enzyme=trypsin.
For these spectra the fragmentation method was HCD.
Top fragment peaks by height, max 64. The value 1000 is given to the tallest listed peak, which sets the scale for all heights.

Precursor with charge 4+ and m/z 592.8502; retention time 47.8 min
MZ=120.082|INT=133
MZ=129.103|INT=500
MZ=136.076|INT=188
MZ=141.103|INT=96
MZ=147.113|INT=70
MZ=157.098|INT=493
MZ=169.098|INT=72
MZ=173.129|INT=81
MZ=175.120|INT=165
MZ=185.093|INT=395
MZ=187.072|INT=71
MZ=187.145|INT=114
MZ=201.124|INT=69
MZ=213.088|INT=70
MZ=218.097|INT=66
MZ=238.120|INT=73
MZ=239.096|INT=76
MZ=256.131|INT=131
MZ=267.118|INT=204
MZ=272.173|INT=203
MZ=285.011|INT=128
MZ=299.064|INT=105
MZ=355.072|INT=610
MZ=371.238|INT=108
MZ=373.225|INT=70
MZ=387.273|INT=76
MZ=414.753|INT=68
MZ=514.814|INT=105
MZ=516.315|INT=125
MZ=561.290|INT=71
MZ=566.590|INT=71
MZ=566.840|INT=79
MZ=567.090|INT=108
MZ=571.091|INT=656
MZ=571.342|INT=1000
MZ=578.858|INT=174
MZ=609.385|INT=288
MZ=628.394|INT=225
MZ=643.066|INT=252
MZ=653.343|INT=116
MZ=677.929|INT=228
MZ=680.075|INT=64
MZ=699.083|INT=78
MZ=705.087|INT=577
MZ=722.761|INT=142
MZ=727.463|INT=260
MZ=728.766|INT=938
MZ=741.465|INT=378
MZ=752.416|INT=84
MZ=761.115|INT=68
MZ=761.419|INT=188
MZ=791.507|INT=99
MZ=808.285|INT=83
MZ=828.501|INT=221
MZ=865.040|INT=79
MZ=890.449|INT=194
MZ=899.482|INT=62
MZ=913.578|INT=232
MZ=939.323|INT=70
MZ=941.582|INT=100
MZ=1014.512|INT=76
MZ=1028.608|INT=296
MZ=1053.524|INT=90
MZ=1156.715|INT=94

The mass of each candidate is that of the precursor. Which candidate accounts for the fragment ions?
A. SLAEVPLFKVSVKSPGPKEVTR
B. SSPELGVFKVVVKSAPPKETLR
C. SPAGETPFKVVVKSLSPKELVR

Option C: SPAGETPFKVVVKSLSPKELVR. The b and y ions that match come to 3 for A, 2 for B and 25 for C.

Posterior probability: 0.99
Peak assignments:
mz,ion
571.34,y21^4+ isotope
728.77,y20^3+
571.09,y21^4+
705.09,y19^3+
157.10,a2
185.09,b2
741.47,y6
1028.61,y9
609.39,y16^3+
727.46,y13^2+
643.07,y17^3+
913.58,y16^2+
677.93,y12^2+
628.39,y11^2+
828.50,y7
578.86,y10^2+
175.12,y1
120.08,imm F
256.13,b3
516.32,y4
371.24,y6^2+
514.81,y9^2+
941.58,y8
791.51,y14^2+
141.10,internal PA-CO
1156.72,y10
173.13,internal SL-CO
865.04,y15^2+
387.27,y3
238.12,b3-H2O
169.10,internal PA
187.07,internal GE
373.23,internal PFK
201.12,internal SL
414.75,y7^2+
761.12,y21^3+